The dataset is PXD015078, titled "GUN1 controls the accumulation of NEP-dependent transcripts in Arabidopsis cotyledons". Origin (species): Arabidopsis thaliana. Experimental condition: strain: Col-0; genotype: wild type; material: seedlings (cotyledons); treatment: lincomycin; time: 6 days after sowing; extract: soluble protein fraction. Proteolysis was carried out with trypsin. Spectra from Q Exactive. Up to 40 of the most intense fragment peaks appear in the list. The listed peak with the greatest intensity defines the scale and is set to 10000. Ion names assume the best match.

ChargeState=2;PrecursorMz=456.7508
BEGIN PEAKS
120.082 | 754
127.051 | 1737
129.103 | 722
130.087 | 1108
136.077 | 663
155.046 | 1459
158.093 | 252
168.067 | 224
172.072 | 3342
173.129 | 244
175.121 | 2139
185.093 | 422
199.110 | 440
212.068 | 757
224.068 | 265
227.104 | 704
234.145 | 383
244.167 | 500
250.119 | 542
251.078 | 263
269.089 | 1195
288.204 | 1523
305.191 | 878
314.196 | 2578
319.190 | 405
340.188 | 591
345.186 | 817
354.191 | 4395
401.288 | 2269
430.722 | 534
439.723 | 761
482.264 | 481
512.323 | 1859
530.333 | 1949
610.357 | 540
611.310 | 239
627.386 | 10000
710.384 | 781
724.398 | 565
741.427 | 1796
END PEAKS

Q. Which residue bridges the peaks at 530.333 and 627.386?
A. For a gap of 97.053, the match is proline (P), with residue mass 97.053.

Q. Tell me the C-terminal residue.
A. Arginine, i.e. R.

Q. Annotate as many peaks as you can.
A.
155.046  b2-NH3+
158.093  y1-NH3+
172.072  b2+
175.121  y1+
199.110  internal-PE-CO
227.104  internal-PE
269.089  b3-NH3+
288.204  y2+
305.191  y5-H2O++
314.196  y5++
340.188  internal-PEI
401.288  y3+
512.323  y4-H2O+
530.333  y4+
610.357  y5-NH3+
627.386  y5+
724.398  y6-NH3+
741.427  y6+

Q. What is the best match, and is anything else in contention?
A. GNNPEIIR (confidence 0.99)

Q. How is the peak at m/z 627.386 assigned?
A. The identity of the m/z 627.386 peak is y5+: the last 5 residues (PEIIR), charge 1+.

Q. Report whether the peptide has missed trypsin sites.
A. None present.